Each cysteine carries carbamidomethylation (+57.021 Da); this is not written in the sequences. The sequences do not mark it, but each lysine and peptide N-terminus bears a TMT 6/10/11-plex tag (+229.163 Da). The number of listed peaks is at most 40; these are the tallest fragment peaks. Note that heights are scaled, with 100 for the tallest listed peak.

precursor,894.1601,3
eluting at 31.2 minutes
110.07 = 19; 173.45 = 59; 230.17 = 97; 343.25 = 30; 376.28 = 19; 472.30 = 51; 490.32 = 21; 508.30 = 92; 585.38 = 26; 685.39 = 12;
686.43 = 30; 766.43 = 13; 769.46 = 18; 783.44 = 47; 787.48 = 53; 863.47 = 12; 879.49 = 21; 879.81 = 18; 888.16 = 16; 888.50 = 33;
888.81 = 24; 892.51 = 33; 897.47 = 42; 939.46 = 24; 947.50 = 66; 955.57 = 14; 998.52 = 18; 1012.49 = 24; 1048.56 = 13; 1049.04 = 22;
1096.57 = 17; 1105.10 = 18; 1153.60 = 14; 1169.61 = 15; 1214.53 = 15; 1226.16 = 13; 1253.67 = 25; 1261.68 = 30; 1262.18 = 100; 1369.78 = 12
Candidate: LELTTPACPVKDMFENK, almost certain
Chemical formula: C111[13C]12H201N24[15N]3O34S2
Theoretical neutral mass: 2679.4584 Da
Precursor mass error: +0.0 ppm
Explained intensity: 60%
Labelled peaks:
intact tag 230.17
b1 343.25
y1 376.28
b2 472.30
y2 490.32
b3 585.38
y7^2+ 685.39
b4 686.43
y4 766.43
b5-18 769.46
y9^2+ 783.44
b5 787.48
y10^2+ 863.47
parent-18^3+ 888.16
parent-17^3+ 888.50
b12^2+ 892.51
y5 897.47
y12^2+ 947.50
b7 955.57
y6 1012.49
y14^2+ 1048.56
y15-17^2+ 1096.57
y15^2+ 1105.10
y16^2+ 1169.61
y7 1369.78

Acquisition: Source species: Arabidopsis thaliana. Sample details: material: seedling. Enzymatic digestion was performed using trypsin. Which instrument and fragmentation? Q Exactive and HCD.